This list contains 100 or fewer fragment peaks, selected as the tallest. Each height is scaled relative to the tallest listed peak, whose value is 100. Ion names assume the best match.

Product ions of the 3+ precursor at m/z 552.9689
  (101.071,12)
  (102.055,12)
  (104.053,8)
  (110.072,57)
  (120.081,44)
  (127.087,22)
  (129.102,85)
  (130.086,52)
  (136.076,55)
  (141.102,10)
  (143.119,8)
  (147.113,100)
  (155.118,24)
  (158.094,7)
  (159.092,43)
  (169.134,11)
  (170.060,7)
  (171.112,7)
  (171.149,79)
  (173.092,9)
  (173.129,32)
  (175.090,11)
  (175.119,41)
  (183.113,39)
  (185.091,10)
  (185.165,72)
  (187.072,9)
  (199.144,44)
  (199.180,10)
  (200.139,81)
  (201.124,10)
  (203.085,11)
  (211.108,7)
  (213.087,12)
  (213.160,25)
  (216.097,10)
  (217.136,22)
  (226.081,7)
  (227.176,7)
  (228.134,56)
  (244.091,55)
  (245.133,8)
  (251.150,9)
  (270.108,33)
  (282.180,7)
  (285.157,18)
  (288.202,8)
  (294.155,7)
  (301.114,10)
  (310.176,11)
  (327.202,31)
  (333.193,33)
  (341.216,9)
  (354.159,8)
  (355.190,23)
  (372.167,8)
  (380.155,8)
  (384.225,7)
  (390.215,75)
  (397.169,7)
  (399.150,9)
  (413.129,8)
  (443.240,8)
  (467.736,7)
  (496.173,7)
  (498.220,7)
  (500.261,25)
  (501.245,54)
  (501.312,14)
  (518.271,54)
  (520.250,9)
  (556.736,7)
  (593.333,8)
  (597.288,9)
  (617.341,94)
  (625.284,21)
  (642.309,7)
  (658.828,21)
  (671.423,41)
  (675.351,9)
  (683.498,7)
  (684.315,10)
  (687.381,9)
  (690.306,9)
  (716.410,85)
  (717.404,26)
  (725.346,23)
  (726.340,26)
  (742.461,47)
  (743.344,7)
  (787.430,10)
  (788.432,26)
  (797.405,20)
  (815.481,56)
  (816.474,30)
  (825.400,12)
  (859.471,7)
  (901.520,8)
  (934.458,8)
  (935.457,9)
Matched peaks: 147.113 y1 +K | 333.193 y2 +W | 390.215 y3 +G | 518.271 y4 +Q | 617.341 y5 +V | 716.410 y6 +V | 815.481 y7 +V | 213.160 b2 +VL | 327.202 b3 +N | 642.309 b6 +EGE | 129.102 y1-H2O | 130.086 y1-NH3 | 500.261 y4-H2O | 501.245 y4-NH3 | 310.176 b3-NH3 | 625.284 b6-NH3 | 725.346 b7-H2O | 825.400 b8-NH3 | 185.165 a2 | 285.157 internal VQG | 301.114 internal NEG | 372.167 internal QGW | 384.225 internal VVQG | 101.071 Imm-Q | 102.055 Imm-E | 159.092 Imm-W
Rank 1: VLNEGETVVVVQGWK (prob. 0.99)
Formula: C75H121N19O23
Calculated mass: 1655.8883 Da
Precursor error: -2.0 ppm
Matched intensity: 43%
Backbone bonds with an ion: 10 of 14
Neutral mass: 1655.885 Da
Order not shown by the fragments: V1-L2, E4-E6, T7-V8

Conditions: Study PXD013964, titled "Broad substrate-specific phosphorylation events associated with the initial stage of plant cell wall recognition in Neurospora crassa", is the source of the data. The biological source of the sample is Neurospora crassa. The sample: strain: FGSC 2489; genotype: wild type; medium: Vogel's salts, pre-grown on 2% sucrose; treatment: D-galacturonic acid + L-rhamnose; dose: 1 mM each; time: 2 minute. Protease: trypsin. For these measurements the instrument was Q Exactive.